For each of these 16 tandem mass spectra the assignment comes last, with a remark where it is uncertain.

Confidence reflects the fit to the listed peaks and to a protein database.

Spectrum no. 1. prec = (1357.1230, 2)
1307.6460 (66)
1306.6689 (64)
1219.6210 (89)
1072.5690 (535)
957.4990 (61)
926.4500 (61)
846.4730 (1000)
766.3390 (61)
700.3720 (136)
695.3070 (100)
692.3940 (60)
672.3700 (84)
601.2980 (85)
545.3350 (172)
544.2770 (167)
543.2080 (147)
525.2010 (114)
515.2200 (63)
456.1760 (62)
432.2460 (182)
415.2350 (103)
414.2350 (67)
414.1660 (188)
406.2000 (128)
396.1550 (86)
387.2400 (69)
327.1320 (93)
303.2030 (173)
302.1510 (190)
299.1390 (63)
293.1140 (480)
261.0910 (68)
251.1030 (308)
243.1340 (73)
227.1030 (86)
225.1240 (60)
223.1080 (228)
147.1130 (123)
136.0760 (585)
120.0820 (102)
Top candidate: SYYELGASEMEFSFPEPGFLEGVK
Match confidence: 0.99
Share of listed intensity explained: 91%
Bonds covered: 11 of 23
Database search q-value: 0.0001
From protein: Elongation factor 3 (NCU07922, Q7S9Z6)
Annotated peaks:
  846.4730 y8
  136.0760 Y immonium
  1072.5690 y10
  293.1140 int. YE
  251.1030 b2
  223.1080 a2
  302.1510 int. PGF
  414.1660 b3
  432.2460 y4
  303.2030 y3
  545.3350 y5
  544.2770 int. PGFLE
  543.2080 b4
  406.2000 int. YEL
  147.1130 y1
  525.2010 b4-H2O
  415.2350 int. PGFL
  120.0820 F immonium
  695.3070 b6-H2O
  327.1320 int. YY
  396.1550 b3-H2O
  227.1030 int. PE
  601.2980 int. PGFLEG
  243.1340 int. EL
  261.0910 int. EM
  414.2350 y4-H2O
  1306.6689 y12
  299.1390 int. YY-CO
  456.1760 int. YYE
  766.3390 b7-H2O
  957.4990 y9-H2O
  225.1240 int. EL-H2O
  692.3940 y6

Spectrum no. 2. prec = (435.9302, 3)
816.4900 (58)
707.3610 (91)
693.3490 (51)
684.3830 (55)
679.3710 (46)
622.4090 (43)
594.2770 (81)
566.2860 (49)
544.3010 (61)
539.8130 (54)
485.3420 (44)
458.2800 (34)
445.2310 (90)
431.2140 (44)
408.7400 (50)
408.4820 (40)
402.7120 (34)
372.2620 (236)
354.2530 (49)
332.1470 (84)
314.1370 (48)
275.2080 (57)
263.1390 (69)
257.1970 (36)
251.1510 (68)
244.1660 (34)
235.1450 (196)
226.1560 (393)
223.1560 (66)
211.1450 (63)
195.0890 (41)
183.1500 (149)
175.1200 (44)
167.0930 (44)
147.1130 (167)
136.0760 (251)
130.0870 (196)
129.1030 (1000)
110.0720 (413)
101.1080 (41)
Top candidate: KVYVGHHIPKK
Match confidence: 0.99
Share of listed intensity explained: 66%
Bonds covered: 8 of 10
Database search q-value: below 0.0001
From protein: Polyadenylate-binding protein, cytoplasmic and nuclear (pabp-1, Q7S6N6)
Annotated peaks:
  129.1030 y1-H2O
  110.0720 H immonium
  136.0760 Y immonium
  372.2620 y3
  130.0870 y1-NH3
  147.1130 y1
  445.2310 int. GHHI
  332.1470 int. GHH
  211.1450 b2-NH3
  816.4900 y7
  275.2080 y2
  684.3830 b6
  539.8130 y9++
  408.7400 y7++
  354.2530 y3-H2O
  431.2140 int. VGHH
  485.3420 y4
  622.4090 y5
  101.1080 a1
  257.1970 y2-H2O
  458.2800 y8++
  402.7120 b7-NH3++

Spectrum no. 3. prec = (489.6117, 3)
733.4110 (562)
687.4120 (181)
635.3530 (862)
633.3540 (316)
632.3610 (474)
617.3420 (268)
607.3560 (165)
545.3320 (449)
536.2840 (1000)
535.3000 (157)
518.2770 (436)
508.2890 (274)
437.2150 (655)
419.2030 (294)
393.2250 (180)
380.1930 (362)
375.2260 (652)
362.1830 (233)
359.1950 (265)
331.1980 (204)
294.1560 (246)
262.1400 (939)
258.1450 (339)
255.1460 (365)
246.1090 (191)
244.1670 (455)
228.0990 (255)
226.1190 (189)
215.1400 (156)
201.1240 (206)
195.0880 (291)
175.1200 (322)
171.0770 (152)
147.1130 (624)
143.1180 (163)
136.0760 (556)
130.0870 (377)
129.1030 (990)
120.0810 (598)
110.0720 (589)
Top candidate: ELHGVVVTSGLIDK
Match confidence: 0.99
Share of listed intensity explained: 77%
Bonds covered: 10 of 13
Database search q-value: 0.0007
From protein: Small ribosomal subunit protein uS17m (mrps17, Q7S4E0)
Annotated peaks:
  536.2840 b5
  129.1030 y1-H2O
  262.1400 y2
  635.3530 b6
  437.2150 b4
  375.2260 y3
  147.1130 y1
  110.0720 H immonium
  733.4110 y7
  632.3610 y6
  545.3320 y5
  518.2770 b5-H2O
  130.0870 y1-NH3
  380.1930 b3
  258.1450 int. SGL
  419.2030 b4-H2O
  195.0880 int. HG
  508.2890 a5
  617.3420 b6-H2O
  359.1950 int. TSGL
  228.0990 int. TSG-H2O
  294.1560 int. HGV
  362.1830 b3-H2O
  201.1240 int. VT
  246.1090 int. TSG
  393.2250 int. HGVV
  607.3560 a6
  215.1400 a2

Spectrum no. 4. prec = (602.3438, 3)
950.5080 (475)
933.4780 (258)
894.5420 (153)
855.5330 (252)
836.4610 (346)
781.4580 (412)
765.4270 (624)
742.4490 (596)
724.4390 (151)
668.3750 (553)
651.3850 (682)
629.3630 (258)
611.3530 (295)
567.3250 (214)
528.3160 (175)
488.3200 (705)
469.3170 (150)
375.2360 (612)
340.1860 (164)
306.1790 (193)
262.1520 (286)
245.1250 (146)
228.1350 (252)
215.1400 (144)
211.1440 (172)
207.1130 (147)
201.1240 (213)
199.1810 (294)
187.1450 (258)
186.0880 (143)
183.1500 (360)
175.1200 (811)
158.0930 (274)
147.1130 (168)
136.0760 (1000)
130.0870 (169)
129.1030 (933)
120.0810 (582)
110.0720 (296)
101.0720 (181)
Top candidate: KATQVTLLNANYLLSR
Match confidence: 0.90
Share of listed intensity explained: 66%
Bonds covered: 11 of 15
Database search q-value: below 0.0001
From protein: Glycine cleavage system P protein (NCU02475, Q7SG89)
Annotated peaks:
  136.0760 Y immonium
  175.1200 y1
  488.3200 y4
  651.3850 y5
  765.4270 y6
  375.2360 y3
  742.4490 b7
  950.5080 y8
  836.4610 y7
  611.3530 b6-H2O
  262.1520 y2
  158.0930 y1-NH3
  187.1450 int. TL-CO
  629.3630 b6
  933.4780 y8-NH3
  228.1350 int. QV
  855.5330 b8
  201.1240 int. VT
  306.1790 b6-H2O++
  101.0720 Q immonium
  528.3160 b5
  724.4390 b7-H2O
  245.1250 y2-NH3
  215.1400 int. TL
  186.0880 int. NA

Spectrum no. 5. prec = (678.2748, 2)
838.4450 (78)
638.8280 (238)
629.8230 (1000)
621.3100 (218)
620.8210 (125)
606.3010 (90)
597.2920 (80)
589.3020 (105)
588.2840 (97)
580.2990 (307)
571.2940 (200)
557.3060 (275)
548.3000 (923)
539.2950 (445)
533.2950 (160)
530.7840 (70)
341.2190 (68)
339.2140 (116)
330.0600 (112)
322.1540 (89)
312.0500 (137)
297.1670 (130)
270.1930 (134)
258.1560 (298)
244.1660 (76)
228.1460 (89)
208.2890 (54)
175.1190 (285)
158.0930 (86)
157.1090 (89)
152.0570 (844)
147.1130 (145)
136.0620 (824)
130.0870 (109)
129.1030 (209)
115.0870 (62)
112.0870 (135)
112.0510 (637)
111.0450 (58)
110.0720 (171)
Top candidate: RLS[Phospho]TS[Phospho]SIEM[Oxidation]R
Match confidence: 0.30
Lower-ranked matches: RLS[Phospho]TSS[Phospho]IEM[Oxidation]R, 0.30; RLS[Phospho]T[Phospho]SSIEM[Oxidation]R, 0.15; RLSTS[Phospho]S[Phospho]IEM[Oxidation]R, 0.05
From protein: Sucrose transporter (NCU09321, Q7SDF0)
Annotated peaks (best match):
  258.1560 y2-CH4SO
  175.1190 y1
  112.0870 R-NH3 immonium
  270.1930 b2
  339.2140 b3-H3PO4
  322.1540 y2
  157.1090 y1-H2O
  158.0930 y1-NH3

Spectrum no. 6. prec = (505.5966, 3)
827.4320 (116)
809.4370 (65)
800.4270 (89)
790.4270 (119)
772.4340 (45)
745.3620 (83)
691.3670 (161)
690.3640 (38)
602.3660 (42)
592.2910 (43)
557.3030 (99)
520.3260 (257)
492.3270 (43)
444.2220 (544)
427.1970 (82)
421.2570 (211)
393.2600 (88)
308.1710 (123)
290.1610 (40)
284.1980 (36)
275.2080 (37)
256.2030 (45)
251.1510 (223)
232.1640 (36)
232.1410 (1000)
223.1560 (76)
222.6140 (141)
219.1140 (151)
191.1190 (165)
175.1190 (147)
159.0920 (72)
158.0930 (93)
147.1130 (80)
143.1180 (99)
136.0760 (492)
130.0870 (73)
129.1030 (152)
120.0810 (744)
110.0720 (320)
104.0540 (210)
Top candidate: HLGIVYSGMIPDGR
Match confidence: 0.99
Share of listed intensity explained: 67%
Bonds covered: 10 of 13
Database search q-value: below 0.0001
From protein: Proteasome subunit alpha type (NCU02493, Q7SG71)
Annotated peaks:
  232.1410 y2
  444.2220 y4
  136.0760 Y immonium
  110.0720 H immonium
  520.3260 b5
  251.1510 b2
  421.2570 b4
  104.0540 M immonium
  175.1190 y1
  222.6140 y4++
  308.1710 b3
  827.4320 b8
  557.3030 y5
  158.0930 y1-NH3
  393.2600 a4
  745.3620 y7
  427.1970 y4-NH3
  223.1560 a2
  809.4370 b8-H2O
  492.3270 a5
  290.1610 b3-H2O
  284.1980 int. LGI

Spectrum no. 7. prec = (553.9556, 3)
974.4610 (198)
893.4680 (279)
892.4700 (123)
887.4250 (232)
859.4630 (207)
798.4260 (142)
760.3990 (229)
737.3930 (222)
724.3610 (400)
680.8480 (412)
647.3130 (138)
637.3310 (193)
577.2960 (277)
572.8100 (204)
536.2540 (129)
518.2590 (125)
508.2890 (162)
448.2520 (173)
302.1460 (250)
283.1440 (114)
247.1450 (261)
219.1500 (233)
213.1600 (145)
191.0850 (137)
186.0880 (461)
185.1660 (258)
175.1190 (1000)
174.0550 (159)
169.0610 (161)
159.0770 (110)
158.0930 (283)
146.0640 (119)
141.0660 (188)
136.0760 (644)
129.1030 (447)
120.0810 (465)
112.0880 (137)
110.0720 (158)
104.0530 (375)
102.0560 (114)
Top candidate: KIEELMQENQELR
Match confidence: 0.60
Annotated peaks:
  175.1190 y1
  104.0530 M immonium
  158.0930 y1-NH3
  112.0880 R-NH3 immonium
  102.0560 E immonium

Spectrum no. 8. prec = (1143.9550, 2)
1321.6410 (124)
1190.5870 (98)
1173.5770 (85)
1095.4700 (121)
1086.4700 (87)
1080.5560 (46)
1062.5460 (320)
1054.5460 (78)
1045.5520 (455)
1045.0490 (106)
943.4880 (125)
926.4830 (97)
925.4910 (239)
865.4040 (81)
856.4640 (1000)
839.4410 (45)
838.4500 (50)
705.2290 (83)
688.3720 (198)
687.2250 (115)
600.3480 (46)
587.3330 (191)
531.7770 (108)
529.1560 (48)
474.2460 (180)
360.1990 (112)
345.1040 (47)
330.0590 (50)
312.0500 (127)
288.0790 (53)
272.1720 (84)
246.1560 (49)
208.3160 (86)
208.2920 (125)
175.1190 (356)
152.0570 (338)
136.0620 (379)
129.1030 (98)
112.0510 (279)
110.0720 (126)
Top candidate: DGDGDSSAYMQHS[Phospho]PATLNNAR
Match confidence: 0.99
Share of listed intensity explained: 52%
Bonds covered: 9 of 20
From protein: Nuclear rim protein 1 (NCU04386, Q7RZ86)
Annotated peaks:
  856.4640 y8
  175.1190 y1
  1062.5460 y10-H3PO4
  925.4910 y9-H3PO4
  688.3720 y6
  474.2460 y4
  110.0720 H immonium
  1321.6410 y12-H3PO4
  687.2250 b8-H2O
  360.1990 y3
  531.7770 y10-H3PO4++
  705.2290 b8
  865.4040 y16-H3PO4++
  288.0790 b3
  838.4500 y8-H2O
  246.1560 y2
  529.1560 b6-H2O
  345.1040 b4
  839.4410 y8-NH3

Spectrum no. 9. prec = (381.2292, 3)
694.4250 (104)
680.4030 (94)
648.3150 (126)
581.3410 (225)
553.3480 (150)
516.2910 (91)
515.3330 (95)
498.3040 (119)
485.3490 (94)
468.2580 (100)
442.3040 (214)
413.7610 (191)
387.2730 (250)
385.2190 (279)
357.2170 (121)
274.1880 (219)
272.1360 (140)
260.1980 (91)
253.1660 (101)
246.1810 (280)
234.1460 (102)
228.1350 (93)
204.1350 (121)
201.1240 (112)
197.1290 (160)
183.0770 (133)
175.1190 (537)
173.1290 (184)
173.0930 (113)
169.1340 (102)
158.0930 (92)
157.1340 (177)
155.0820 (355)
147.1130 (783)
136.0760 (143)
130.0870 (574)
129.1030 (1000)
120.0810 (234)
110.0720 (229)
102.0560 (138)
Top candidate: GKDLVNGALVR
Match confidence: 0.90
Share of listed intensity explained: 15%
Bonds covered: 4 of 10
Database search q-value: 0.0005
From protein: Developmental regulator flbA (NCU08319, V5IQ27)
Annotated peaks:
  175.1190 y1
  387.2730 y3
  274.1880 y2
  498.3040 y5-NH3
  515.3330 y5
  158.0930 y1-NH3

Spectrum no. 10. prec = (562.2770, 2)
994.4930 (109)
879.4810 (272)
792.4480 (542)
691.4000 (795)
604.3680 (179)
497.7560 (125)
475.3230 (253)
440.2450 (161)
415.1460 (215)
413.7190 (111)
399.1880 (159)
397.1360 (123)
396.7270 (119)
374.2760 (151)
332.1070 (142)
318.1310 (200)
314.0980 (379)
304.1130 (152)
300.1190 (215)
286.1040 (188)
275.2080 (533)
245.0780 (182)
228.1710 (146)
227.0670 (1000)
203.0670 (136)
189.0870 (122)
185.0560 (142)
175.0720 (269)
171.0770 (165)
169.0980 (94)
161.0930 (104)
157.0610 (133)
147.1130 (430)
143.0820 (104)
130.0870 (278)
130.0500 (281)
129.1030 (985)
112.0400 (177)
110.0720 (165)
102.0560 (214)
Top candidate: [Acetyl]-SDSTSETVKK
Match confidence: 0.99
Share of listed intensity explained: 87%
Bonds covered: 9 of 9
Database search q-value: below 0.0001
From protein: Mitochondrial import inner membrane translocase subunit tim13 (tim13, Q7SBR3)
Annotated peaks:
  227.0670 b2-H2O
  129.1030 y1-H2O
  691.4000 y6
  792.4480 y7
  275.2080 y2
  147.1130 y1
  314.0980 b3-H2O
  130.0500 b1
  130.0870 y1-NH3
  879.4810 y8
  175.0720 int. DS-CO
  475.3230 y4
  300.1190 int. TSE-H2O
  415.1460 b4-H2O
  102.0560 a1
  318.1310 int. TSE
  245.0780 b2
  604.3680 y5
  171.0770 int. ST-H2O
  440.2450 y8++
  304.1130 a3
  374.2760 y3
  228.1710 int. VK
  185.0560 int. DS-H2O
  332.1070 b3
  203.0670 int. DS
  497.7560 y9++
  189.0870 int. ST
  396.7270 y7++
  161.0930 int. ST-CO

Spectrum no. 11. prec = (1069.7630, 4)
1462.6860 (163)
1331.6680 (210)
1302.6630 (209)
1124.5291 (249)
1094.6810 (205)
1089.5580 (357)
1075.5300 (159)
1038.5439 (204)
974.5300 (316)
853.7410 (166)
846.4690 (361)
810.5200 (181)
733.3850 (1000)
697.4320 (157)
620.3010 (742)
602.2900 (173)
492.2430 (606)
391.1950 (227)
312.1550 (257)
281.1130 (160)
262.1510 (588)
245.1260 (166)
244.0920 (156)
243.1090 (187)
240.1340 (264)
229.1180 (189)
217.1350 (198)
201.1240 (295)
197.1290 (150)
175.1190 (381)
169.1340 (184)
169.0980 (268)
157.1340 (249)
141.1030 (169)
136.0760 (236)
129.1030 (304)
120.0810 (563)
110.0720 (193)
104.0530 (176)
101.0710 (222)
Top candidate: KRSSAAADS[Phospho]IANSNINTTHLDPVDAAIMNQDQIIQTESR
Match confidence: 0.20
Lower-ranked matches: KRS[Phospho]SAAADSIANSNINTTHLDPVDAAIMNQDQIIQTESR, 0.15; KRSSAAADSIANS[Phospho]NINTTHLDPVDAAIMNQDQIIQTESR, 0.15; KRSS[Phospho]AAADSIANSNINTTHLDPVDAAIMNQDQIIQTESR, 0.15
Annotated peaks (best match):
  733.3850 y6
  620.3010 y5
  492.2430 y4
  262.1510 y2
  175.1190 y1
  846.4690 y7
  1089.5580 y9
  974.5300 y8
  201.1240 int. LD-CO
  312.1550 int. DPV
  1124.5291 b21++
  391.1950 y3
  101.0710 Q immonium
  1331.6680 y11
  110.0720 H immonium
  229.1180 int. LD
  243.1090 int. NQ
  169.1340 int. PV-CO
  104.0530 M immonium
  602.2900 y5-H2O
  853.7410 b24+++
  245.1260 y2-NH3
  1462.6860 y12
  1075.5300 b21-H3PO4++
  244.0920 int. QD
  197.1290 int. PV

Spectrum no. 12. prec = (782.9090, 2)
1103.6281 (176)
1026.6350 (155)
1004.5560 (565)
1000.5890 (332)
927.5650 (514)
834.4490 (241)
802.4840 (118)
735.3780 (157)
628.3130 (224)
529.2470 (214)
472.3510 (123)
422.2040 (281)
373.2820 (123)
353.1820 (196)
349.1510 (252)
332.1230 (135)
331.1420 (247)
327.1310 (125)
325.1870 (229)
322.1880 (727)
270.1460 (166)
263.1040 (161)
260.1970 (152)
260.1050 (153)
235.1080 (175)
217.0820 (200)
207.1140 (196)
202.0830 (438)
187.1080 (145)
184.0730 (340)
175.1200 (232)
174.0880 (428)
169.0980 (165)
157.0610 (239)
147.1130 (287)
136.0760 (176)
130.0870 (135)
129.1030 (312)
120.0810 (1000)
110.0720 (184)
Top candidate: NSFDTPTAMQVLLK
Match confidence: 0.99
Share of listed intensity explained: 48%
Bonds covered: 8 of 13
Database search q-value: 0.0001
From protein: cysteine--tRNA ligase (NCU05642, Q7S618)
Annotated peaks:
  120.0810 F immonium
  202.0830 b2
  174.0880 a2
  184.0730 b2-H2O
  1000.5890 y9
  129.1030 y1-H2O
  147.1130 y1
  349.1510 b3
  331.1420 b3-H2O
  628.3130 int. PTAMQV
  529.2470 int. PTAMQ
  270.1460 int. PTA
  260.1970 y2
  130.0870 y1-NH3
  332.1230 b3-NH3
  373.2820 y3
  472.3510 y4
  802.4840 y7

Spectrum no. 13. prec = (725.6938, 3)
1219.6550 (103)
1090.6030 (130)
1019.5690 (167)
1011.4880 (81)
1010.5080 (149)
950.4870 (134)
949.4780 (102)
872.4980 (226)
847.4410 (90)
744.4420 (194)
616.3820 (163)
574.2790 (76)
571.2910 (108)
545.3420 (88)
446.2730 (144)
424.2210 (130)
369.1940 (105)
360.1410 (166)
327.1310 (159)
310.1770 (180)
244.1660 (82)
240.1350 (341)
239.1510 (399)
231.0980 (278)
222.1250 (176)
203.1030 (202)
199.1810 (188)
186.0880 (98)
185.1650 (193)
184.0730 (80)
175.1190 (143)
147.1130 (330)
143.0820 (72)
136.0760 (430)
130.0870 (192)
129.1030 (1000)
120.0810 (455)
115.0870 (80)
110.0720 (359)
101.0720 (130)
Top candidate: QKFGPGDGQLHYYLFNYK
Match confidence: 0.90
Share of listed intensity explained: 62%
Bonds covered: 7 of 17
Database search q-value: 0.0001
From protein: Glycylpeptide N-tetradecanoyltransferase (gtt-1, Q7S3C8)
Annotated peaks:
  129.1030 y1-H2O
  120.0810 b2-H2O++
  136.0760 Y immonium
  239.1510 b2-H2O
  110.0720 H immonium
  240.1350 b2-NH3
  147.1130 y1
  130.0870 y1-NH3
  310.1770 y2
  222.1250 b4-H2O++
  327.1310 int. GPGD
  1010.5080 y7
  101.0720 a1
  424.2210 y3
  571.2910 y4
  186.0880 int. GQ
  847.4410 y6
  1011.4880 b10-NH3
  574.2790 y8++

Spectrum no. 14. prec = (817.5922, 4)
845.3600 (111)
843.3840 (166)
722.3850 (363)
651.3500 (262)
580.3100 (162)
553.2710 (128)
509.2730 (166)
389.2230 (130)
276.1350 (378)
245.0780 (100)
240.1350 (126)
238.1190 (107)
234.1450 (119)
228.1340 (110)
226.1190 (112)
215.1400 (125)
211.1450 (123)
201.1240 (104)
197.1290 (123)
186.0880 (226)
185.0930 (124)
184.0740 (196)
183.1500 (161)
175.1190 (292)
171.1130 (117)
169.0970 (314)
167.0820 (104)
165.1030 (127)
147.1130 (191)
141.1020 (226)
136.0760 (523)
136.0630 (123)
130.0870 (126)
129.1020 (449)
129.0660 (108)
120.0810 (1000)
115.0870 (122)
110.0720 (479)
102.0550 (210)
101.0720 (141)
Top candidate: HTSMPAYGLEC[Carbamidomethyl]S[Phospho]PAPSFVSSHFEDYSQR
Match confidence: 0.40
Lower-ranked matches: HTSMPAY[Phospho]GLEC[Carbamidomethyl]SPAPSFVSSHFEDYSQR, 0.05
Annotated peaks (best match):
  120.0810 F immonium
  136.0760 Y immonium
  110.0720 H immonium
  175.1190 y1
  102.0550 E immonium
  843.3840 y14++
  101.0720 Q immonium
  553.2710 y4
  845.3600 b8

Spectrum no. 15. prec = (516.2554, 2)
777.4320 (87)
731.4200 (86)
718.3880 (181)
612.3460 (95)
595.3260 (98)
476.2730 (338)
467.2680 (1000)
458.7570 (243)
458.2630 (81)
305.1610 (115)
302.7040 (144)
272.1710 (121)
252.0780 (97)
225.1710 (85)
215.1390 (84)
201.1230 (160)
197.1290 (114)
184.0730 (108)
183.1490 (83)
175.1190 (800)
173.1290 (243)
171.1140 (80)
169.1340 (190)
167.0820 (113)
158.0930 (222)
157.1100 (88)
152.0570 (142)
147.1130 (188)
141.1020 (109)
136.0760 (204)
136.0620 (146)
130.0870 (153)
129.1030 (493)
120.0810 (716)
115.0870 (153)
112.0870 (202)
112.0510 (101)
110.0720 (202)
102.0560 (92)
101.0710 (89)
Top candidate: RIS[Phospho]SSVFR
Match confidence: 0.75
Lower-ranked matches: RISS[Phospho]SVFR, 0.15; RISSS[Phospho]VFR, 0.10
From protein: Putative RNA polymerase II transcriptional coactivator (80A10.210, Q872F4)
Annotated peaks (best match):
  467.2680 precursor-H3PO4++
  175.1190 y1
  120.0810 F immonium
  158.0930 y1-NH3
  112.0870 R-NH3 immonium
  305.1610 y2-NH3
  595.3260 y5
  612.3460 b6-H3PO4
  157.1100 y1-H2O
  777.4320 y7-H3PO4

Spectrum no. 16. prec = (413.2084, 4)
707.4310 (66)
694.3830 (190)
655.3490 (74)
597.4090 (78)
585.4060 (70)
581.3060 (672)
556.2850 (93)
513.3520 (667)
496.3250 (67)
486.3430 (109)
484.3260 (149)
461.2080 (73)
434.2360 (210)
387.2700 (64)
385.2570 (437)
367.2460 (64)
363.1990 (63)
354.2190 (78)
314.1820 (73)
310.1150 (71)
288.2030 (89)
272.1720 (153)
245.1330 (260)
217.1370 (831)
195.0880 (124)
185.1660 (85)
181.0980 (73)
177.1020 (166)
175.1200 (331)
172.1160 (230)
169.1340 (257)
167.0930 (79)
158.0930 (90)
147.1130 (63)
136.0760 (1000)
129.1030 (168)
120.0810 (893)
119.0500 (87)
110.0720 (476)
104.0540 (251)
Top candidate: IMTDYGFDGHPLRK
Match confidence: 0.90
Share of listed intensity explained: 58%
Bonds covered: 5 of 13
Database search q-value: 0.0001
From protein: NADH-ubiquinone oxidoreductase 30.4 kDa subunit, mitochondrial (nuo-31, P23710)
Annotated peaks:
  136.0760 Y immonium
  120.0810 F immonium
  217.1370 a2
  513.3520 y4
  110.0720 H immonium
  245.1330 b2
  104.0540 M immonium
  129.1030 y1-H2O
  195.0880 int. GH
  167.0930 int. GH-CO
  354.2190 y6++
  461.2080 b4
  310.1150 int. DGH
  496.3250 y4-NH3
  707.4310 y6
  367.2460 int. PLR
  147.1130 y1

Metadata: Sample species: Neurospora crassa. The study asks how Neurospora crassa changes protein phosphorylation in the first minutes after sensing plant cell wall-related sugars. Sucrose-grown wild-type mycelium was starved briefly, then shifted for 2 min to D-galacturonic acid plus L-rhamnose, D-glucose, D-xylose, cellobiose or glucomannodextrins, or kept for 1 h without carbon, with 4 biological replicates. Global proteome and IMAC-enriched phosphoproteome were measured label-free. Cleaved with trypsin. Acquisition was done on Q Exactive.